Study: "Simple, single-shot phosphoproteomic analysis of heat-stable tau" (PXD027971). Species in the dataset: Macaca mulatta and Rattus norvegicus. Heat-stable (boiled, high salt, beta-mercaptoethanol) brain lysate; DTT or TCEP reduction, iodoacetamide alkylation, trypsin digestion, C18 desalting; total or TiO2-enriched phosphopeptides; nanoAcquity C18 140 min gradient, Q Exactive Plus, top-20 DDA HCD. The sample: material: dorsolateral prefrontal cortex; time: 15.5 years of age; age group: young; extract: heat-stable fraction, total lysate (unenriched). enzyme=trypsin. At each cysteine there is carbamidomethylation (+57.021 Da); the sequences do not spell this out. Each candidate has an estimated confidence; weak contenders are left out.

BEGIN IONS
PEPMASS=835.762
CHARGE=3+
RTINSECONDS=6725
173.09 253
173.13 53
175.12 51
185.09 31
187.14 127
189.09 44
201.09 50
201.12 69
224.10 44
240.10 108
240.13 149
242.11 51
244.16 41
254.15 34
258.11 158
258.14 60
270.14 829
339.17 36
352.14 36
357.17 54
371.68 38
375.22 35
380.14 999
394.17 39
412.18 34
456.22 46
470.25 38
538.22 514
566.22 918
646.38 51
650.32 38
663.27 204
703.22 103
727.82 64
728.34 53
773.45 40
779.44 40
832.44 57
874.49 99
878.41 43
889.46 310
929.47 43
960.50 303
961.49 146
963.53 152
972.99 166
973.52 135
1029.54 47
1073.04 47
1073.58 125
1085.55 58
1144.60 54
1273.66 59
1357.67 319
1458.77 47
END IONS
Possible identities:
* ATSTSISGAGDVGKEALAGGEASLVEK, probability 0.99
Explained intensity: 25%
Cleavages seen: 14 of 26
Observed mass: 2504.264 Da
Order taken from the database: A1-T2, S3-T4, G8-V12, G13-K14, G20-E21, A22-L24, V25-K27
Peak assignments: b2 173.09, GEA-H2O internal 240.10, b3-H2O 242.11, GEA internal 258.11, y2-H2O 258.14, y3 375.22, y6 646.38, y8 832.44, y9 889.46, y20(2+) 929.47, y10 960.50, y21(2+) 972.99, y22(2+) 1029.54, y23(2+) 1073.04, y11 1073.58, y12 1144.60, y13 1273.66, y15 1458.77